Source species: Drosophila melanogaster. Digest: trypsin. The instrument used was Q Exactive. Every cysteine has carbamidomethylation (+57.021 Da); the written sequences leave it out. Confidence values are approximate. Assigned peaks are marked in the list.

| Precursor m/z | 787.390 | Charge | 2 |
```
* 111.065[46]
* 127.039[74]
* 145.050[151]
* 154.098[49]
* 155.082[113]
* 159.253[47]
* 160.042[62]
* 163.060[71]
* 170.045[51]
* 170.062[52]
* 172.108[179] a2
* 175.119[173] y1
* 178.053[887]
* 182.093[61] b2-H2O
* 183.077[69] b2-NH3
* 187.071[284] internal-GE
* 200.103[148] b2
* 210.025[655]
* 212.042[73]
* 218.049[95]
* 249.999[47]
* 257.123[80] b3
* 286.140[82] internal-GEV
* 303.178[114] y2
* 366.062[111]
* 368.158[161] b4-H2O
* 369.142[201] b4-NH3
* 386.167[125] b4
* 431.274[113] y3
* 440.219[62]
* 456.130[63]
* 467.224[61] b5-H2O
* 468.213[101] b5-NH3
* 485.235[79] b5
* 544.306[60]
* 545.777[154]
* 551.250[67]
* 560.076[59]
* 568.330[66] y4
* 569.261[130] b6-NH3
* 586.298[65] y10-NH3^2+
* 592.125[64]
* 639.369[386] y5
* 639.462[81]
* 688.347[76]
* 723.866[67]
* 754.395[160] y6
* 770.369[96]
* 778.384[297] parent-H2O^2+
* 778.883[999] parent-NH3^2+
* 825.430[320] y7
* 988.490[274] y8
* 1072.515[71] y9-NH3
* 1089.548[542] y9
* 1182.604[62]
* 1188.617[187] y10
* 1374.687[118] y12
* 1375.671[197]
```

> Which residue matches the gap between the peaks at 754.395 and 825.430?
Spacing 71.035 -> alanine (A), residue mass 71.037.

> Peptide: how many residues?
Number of residues: 14.

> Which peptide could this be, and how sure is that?
#1 QAGEVTYADAHKQR | 0.99